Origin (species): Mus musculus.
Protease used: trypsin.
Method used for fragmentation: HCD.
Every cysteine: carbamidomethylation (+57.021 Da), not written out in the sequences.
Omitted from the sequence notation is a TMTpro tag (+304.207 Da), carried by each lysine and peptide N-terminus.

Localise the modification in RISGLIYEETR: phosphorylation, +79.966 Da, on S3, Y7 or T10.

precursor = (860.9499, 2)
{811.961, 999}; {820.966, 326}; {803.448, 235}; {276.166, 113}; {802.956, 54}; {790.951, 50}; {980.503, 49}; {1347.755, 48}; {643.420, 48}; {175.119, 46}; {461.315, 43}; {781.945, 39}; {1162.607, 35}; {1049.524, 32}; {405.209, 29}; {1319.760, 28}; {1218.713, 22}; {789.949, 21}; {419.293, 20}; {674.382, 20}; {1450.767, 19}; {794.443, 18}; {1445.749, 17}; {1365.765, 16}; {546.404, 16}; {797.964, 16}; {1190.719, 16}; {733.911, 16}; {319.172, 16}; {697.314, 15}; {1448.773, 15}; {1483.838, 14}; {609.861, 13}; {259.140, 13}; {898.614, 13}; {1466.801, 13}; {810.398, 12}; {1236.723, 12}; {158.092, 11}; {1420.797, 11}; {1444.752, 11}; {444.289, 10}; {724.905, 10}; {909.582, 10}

The position is S3, as in RIS[Phospho]GLIYEETR. The ions y5+ at 697.314, y6+ at 810.398 and y8+ at 980.503 fit S3 and not Y7. Judged by y2+ at 276.166, y3+ at 405.209 and y8+ at 980.503, the fit is to S3 and not to T10.

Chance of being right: 0.99
Matched peaks: 811.961 precursor-H3PO4++, 276.166 y2+, 980.503 y8+, 1347.755 b9-H3PO4+, 643.420 b3-H3PO4+, 175.119 y1+, 461.315 b1+, 1162.607 y10-H3PO4+, 1049.524 y9-H3PO4+, 405.209 y3+, 1218.713 b8-H3PO4+, 674.382 b9-H3PO4++, 546.404 a2+, 697.314 y5+, 609.861 b8-H3PO4++, 259.140 y2-NH3+, 810.398 y6+, 158.092 y1-NH3+, 724.905 b10-H3PO4++